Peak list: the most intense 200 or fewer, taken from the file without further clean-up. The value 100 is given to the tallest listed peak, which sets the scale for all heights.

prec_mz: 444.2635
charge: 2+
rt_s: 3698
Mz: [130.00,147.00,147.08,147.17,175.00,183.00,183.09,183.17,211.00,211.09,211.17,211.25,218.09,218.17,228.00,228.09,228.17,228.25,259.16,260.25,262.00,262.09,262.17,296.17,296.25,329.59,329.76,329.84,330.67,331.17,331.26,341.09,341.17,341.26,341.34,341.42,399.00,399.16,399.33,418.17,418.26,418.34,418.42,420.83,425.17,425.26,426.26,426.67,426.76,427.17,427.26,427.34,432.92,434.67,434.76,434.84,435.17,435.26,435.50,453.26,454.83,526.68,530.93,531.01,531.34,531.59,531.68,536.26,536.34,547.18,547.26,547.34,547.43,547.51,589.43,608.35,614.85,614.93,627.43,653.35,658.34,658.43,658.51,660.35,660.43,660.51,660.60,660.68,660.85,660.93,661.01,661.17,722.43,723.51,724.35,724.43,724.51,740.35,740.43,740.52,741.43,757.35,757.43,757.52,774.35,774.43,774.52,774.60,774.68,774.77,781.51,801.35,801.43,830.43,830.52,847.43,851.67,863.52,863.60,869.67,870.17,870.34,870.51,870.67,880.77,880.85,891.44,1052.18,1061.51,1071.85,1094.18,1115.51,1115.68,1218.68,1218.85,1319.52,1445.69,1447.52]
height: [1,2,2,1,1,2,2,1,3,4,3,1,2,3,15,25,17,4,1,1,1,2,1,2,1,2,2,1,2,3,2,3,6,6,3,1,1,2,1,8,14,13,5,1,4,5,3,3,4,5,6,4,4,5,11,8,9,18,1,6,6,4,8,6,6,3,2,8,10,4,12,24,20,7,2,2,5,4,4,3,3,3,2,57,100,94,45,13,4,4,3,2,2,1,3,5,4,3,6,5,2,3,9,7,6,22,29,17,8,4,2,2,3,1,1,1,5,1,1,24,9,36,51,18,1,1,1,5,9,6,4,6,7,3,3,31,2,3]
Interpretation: INLESLAK
Certainty: 0.99
PTMs: none
Calculated monoisotopic mass: 886.5124 Da
Mass error: +0.1 ppm
Bonds covered: 6 of 7
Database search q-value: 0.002
Measured neutral mass: 886.512 Da
Order not fixed by the main ion series: A7-K8
Ion assignments:
  211.09 b_2-NH3
  218.17 y_2
  228.09 b_2
  331.17 y_3
  341.17 b_3
  418.26 y_4
  435.26 parent-H2O²⁺
  453.26 b_4-NH3
  547.34 y_5
  653.35 b_6-NH3
  660.43 y_6
  724.43 b_7-NH3
  757.43 y_7-NH3
  774.52 y_7

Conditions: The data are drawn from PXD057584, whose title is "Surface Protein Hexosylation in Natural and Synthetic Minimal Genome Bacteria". The study's record names Mycoplasmoides genitalium G37 and Mycoplasma mycoides subsp. capri str. GM12. Sample details: strain: JCVI-Syn3A; material: membrane-enriched cell fraction; genotype: synthetic minimal genome; medium: SP4 medium with 3 mg/mL maltose; time: stationary phase; extract: trypsin/Lys-C digest, C18 cleanup. Proteolysis was carried out with trypsin. Instrument used: LTQ Orbitrap Velos Pro. Fragment tolerance: 0.5 m/z.